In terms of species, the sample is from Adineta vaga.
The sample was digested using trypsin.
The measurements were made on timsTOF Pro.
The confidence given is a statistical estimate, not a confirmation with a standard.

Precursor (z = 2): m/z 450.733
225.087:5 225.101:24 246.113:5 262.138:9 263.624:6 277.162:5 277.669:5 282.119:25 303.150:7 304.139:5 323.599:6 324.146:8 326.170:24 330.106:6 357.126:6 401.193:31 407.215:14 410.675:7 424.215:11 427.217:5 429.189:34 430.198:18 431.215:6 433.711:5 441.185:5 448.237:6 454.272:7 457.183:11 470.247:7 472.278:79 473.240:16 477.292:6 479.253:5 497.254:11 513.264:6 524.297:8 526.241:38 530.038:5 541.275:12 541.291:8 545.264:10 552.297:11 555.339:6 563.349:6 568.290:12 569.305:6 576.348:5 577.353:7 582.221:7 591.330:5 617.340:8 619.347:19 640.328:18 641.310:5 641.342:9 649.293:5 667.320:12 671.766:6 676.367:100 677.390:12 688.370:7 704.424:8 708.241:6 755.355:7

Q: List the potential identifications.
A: SHGFPIDK
Confidence in the match: confident, 99%

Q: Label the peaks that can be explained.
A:
676.367  y6
472.278  y4
526.241  b5
429.189  b4
401.193  a4
282.119  b3
326.170  int(PID)
225.101  b2
619.347  y5
473.240  int(FPID)
407.215  y7 2+
262.138  y2
454.272  y4-H2O
263.624  b5 2+

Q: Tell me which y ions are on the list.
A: y2, y4, y5, y6 and y7.

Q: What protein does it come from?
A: Uncharacterized protein (EDS130_LOCUS18839, A0A814MEP7, Adineta ricciae), residues 120 to 127; it is shared, with other genes numbering 1.

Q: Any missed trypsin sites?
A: No missed sites.